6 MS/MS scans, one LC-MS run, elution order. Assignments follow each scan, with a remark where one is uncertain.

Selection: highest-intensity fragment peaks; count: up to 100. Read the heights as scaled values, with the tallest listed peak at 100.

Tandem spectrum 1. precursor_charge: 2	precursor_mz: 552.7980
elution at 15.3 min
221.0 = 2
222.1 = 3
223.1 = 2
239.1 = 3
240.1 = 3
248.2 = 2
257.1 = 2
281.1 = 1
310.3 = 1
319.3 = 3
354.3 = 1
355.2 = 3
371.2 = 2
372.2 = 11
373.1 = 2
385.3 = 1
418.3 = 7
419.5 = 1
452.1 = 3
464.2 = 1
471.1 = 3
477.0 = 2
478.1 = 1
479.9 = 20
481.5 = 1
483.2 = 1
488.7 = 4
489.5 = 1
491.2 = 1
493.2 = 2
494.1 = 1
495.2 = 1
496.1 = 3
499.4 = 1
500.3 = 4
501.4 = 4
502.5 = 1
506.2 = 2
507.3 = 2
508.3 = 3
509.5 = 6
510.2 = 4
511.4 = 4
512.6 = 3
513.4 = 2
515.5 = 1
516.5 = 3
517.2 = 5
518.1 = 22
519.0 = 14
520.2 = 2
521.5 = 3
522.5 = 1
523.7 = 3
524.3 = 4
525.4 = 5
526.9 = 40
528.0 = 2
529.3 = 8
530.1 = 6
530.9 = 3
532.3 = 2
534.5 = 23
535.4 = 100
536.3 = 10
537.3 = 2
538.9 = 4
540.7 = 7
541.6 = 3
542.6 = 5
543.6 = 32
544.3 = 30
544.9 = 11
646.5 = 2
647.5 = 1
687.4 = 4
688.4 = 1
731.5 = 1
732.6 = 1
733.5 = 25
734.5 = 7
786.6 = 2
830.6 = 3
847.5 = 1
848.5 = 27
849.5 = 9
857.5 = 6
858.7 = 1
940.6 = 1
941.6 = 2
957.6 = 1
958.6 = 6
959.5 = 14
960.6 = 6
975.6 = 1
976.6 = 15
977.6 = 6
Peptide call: KQN(deam)SVEVATK - confident, 98%
Error: -0.7 ppm
What each peak is: 239.1 b2-18 | 257.1 b2 | 319.3 y3 | 355.2 b3-17 | 372.2 b3 | 373.1 b3 M+1 | 418.3 y4 | 419.5 y4 M+1 | 479.9 b9^2+ or y9-18^2+ | 529.3 y5-18 | 543.6 prec-18^2+ | 687.4 b6 | 688.4 b6 M+1 | 733.5 y7 | 734.5 y7 M+1 | 830.6 y8-18 | 848.5 y8 | 849.5 y8 M+1 | 857.5 b8 | 858.7 b8 M+1 | 959.5 y9-17 | 960.6 y9-17 M+1 | 976.6 y9 | 977.6 y9 M+1

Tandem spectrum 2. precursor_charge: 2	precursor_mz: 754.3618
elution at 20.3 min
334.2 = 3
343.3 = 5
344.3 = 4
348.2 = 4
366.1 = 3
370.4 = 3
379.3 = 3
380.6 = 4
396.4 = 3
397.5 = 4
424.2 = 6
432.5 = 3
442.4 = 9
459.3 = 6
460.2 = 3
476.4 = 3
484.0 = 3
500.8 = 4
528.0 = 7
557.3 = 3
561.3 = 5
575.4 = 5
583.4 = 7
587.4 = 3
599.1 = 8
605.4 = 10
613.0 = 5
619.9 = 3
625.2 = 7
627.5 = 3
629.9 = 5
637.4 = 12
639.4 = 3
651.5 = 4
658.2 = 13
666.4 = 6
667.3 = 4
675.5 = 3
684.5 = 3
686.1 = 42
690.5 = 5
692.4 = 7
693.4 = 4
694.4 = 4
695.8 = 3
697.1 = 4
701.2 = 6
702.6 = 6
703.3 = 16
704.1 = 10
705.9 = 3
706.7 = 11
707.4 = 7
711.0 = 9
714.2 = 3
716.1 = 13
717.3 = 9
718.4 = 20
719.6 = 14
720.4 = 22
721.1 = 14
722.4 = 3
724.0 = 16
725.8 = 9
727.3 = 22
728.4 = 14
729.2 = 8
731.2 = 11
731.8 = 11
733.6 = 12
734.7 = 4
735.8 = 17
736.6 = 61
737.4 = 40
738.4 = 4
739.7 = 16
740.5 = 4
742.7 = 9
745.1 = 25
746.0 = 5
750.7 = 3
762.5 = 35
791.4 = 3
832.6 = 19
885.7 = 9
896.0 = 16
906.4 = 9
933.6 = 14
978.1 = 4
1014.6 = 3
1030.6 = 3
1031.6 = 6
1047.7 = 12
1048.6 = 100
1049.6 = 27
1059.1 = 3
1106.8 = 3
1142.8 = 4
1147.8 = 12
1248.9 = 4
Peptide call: TGTTVN(deam)TVQEQGSGK - confident, 99%
Error: -4.7 ppm
What each peak is: 343.3 b4-18 | 442.4 b5-18 | 476.4 y5 | 575.4 b6 | 587.4 y6-18 | 605.4 y6 | 704.1 y14^2+ | 832.6 y8 | 933.6 y9 | 1014.6 b10-18 | 1030.6 y10-18 | 1031.6 y10-17 | 1048.6 y10 | 1049.6 y10 M+1 | 1147.8 y11

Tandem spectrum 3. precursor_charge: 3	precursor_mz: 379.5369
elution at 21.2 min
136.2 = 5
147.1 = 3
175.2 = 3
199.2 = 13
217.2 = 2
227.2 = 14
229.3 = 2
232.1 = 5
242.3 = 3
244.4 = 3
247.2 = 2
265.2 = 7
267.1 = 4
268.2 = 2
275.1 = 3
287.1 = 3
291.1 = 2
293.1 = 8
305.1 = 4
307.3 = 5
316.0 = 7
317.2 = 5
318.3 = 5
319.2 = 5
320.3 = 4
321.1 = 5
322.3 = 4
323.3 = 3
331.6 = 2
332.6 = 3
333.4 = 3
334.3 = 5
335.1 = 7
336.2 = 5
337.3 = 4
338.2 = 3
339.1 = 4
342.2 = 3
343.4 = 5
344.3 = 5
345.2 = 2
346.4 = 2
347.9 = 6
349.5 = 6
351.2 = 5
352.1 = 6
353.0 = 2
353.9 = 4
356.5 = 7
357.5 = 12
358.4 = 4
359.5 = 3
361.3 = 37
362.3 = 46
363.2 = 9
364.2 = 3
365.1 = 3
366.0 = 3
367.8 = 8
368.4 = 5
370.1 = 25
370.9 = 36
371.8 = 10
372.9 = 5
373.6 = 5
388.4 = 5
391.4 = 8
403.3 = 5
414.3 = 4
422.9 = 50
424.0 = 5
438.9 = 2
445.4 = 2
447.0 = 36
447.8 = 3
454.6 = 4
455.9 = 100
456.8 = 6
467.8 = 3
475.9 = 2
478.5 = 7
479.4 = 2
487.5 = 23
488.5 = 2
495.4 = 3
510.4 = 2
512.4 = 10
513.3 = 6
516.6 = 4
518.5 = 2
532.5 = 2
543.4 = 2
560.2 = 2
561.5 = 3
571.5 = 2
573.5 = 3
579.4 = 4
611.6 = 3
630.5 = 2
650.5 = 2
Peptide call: LIEGNYN(deam)GKK - likely, 75%; LIEGN(deam)YNGKK - unlikely, 10%; another sequence or form - unlikely, 15%
What each peak is (top candidate): 147.1 y1 | 199.2 a2 | 227.2 b2 | 422.9 b8-18^2+ | 447.0 y4 or y8-18^2+ | 455.9 y8^2+ | 512.4 y9^2+

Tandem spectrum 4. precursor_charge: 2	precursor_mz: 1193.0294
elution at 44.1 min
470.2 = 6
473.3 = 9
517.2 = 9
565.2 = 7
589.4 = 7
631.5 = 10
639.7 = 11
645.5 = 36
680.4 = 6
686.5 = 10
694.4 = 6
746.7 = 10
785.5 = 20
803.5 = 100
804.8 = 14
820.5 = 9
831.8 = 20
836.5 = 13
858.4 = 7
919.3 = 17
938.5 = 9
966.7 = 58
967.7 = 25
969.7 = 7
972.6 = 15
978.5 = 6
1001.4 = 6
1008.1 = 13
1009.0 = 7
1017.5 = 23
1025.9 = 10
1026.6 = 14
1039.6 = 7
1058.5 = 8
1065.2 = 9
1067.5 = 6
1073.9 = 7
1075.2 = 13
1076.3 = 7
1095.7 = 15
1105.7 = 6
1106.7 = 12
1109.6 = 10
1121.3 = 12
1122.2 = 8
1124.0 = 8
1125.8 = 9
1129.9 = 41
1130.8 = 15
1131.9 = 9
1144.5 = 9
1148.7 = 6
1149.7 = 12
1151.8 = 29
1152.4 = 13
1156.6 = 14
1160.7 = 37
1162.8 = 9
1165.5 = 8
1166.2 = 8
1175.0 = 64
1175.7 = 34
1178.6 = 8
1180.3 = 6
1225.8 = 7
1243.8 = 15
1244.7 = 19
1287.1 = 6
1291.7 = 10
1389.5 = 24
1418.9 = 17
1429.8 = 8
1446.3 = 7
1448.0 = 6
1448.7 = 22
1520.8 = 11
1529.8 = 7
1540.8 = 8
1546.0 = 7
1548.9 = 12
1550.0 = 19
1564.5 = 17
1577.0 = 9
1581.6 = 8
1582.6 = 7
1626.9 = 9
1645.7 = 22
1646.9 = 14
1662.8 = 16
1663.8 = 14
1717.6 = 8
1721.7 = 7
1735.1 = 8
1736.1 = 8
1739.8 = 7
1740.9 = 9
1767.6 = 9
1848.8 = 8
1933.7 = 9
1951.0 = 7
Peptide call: YAVTTDANTGM(ox)NYYGTGGENLR selected as M+1 - confident, 99%
What each peak is: 645.5 y6 | 694.4 a7 | 746.7 y7 | 785.5 y8-18 | 803.5 y8 | 836.5 b8 | 966.7 y9 | 967.7 y9 M+1 | 1129.9 y10 | 1130.8 y10 M+1 | 1225.8 y11-18 | 1243.8 y11 | 1418.9 b13 | 1429.8 y13-18 | 1448.0 y13 | 1548.9 y14 | 1662.8 y15 | 1663.8 y15 M+1 | 1721.7 b16-18 | 1739.8 b16 | 1740.9 b16 M+1 | 1848.8 y17

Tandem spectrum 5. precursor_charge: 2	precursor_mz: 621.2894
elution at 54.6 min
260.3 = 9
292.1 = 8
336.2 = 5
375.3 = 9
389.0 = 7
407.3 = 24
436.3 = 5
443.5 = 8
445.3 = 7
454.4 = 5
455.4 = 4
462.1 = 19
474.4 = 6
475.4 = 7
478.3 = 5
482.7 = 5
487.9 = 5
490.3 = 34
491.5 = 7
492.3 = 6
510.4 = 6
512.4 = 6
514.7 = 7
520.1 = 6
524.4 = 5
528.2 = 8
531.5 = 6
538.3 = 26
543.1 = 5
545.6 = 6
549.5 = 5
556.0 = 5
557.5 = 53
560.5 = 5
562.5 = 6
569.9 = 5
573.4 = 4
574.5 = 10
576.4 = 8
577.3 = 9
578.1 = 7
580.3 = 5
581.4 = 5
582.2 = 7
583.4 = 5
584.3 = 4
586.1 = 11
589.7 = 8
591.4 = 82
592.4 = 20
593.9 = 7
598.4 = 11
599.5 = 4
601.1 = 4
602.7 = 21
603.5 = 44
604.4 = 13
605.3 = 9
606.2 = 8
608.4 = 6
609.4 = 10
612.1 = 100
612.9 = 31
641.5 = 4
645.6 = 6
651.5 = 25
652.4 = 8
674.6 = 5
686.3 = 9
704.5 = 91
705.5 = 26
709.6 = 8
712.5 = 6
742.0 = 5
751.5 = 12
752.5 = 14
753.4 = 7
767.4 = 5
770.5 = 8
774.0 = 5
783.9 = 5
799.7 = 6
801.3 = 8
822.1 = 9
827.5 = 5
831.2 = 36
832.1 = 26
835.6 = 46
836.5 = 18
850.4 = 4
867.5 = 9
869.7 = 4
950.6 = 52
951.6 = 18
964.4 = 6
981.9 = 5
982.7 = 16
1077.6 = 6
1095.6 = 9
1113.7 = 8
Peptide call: AGYN(deam)MLTDDIK - confident, 99%
Error: -0.2 ppm
What each peak is: 260.3 y2 | 375.3 y3 | 407.3 b4 | 490.3 y4 | 538.3 b5 | 557.5 y9^2+ | 573.4 y5-18 | 586.1 y10^2+ | 591.4 y5 | 592.4 y5 M+1 | 612.1 prec-18^2+ | 651.5 b6 | 652.4 b6 M+1 | 704.5 y6 | 705.5 y6 M+1 | 752.5 b7 | 753.4 b7 M+1 | 835.6 y7 | 836.5 y7 M+1 | 850.4 b8-17 | 867.5 b8 | 950.6 y8 | 951.6 y8 M+1 | 964.4 b9-18 | 1077.6 b10-18 | 1095.6 b10

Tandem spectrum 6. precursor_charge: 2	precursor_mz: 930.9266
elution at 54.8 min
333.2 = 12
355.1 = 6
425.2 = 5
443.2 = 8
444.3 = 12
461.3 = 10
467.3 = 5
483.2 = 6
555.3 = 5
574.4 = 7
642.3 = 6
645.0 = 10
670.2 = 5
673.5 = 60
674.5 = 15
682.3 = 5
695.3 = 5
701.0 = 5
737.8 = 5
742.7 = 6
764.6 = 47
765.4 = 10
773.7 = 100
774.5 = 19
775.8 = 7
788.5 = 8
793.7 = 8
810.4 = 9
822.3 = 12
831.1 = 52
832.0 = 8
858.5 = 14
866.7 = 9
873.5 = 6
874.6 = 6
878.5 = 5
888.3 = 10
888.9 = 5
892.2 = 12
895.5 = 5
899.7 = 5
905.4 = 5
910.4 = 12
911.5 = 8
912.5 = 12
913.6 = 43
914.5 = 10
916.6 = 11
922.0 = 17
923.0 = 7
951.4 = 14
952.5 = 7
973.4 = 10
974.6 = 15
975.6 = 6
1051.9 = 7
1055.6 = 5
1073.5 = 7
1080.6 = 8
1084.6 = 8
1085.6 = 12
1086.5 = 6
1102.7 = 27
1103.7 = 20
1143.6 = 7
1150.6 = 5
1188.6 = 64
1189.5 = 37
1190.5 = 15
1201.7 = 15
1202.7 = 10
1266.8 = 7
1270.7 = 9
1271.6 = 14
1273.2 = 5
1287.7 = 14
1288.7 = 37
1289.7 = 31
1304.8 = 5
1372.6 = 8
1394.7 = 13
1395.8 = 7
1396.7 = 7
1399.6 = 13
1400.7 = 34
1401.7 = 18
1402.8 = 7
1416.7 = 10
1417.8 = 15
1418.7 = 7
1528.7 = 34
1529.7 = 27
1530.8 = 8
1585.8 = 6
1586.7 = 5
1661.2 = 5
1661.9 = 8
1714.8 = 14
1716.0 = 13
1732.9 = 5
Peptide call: SLDEGASVEYDVIQGEK with a sodium ion in place of a proton (+21.982 Da); the site is not settled - probable, 90%
What each peak is: 333.2 y3 | 443.2 y4-18 | 444.3 y4-17 | 461.3 y4 | 555.3 b6-18 | 574.4 y5 | 642.3 b7-18 | 645.0 y11^2+ | 673.5 y6 | 674.5 y6 M+1 | 764.6 y14-18^2+ | 773.7 y14^2+ | 788.5 y7 | 831.1 y15^2+ | 910.4 b9 | 911.5 b9 M+1 | 922.0 prec-18^2+ | 951.4 y8 | 952.5 y8 M+1 | 1055.6 b10-18 | 1073.5 b10 | 1084.6 y9-18 | 1085.6 y9-17 | 1086.5 y9-17 M+1 | 1102.7 y9 | 1103.7 y9 M+1 | 1188.6 b11 | 1189.5 b11 M+1 | 1201.7 y10 | 1202.7 y10 M+1 | 1270.7 y11-18 | 1271.6 y11-17 | 1287.7 b12 | 1288.7 y11 | 1289.7 y11 M+1 | 1399.6 y13-17 | 1400.7 b13 | 1401.7 b13 M+1 | 1416.7 y13 | 1528.7 b14 | 1529.7 b14 M+1 | 1585.8 b15 | 1586.7 b15 M+1 | 1714.8 b16 | 1716.0 b16 M+1

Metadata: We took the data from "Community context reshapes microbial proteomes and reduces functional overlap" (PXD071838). Seven gut bacterial species were grown in YCFA medium with wheat straw fiber or fructose as single cultures, pairwise cultures and four-member consortia to test how community partners reshape each species' proteome. Cell pellets and culture supernatants were profiled by GeLC-MS/MS or fractionated shotgun proteomics. Enzyme used for proteolysis: trypsin. Fragmented using CID. Fragment tolerance: 0.5 m/z.